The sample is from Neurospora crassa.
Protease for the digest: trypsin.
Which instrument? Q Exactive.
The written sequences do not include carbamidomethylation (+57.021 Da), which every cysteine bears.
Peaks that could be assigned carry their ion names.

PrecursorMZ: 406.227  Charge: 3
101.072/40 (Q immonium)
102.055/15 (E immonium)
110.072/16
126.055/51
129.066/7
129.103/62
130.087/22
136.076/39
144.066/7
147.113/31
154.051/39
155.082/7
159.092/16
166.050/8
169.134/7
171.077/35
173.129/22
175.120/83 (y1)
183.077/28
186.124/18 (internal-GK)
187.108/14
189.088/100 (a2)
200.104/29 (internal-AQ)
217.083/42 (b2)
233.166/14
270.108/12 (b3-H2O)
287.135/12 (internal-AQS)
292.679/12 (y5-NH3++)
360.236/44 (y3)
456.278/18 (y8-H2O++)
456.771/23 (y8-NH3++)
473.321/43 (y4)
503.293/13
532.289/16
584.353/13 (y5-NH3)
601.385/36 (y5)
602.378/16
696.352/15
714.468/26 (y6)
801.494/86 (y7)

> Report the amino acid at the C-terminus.
R = arginine.

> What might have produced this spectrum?
SEAQSLQLGKR
Estimated probability: 0.99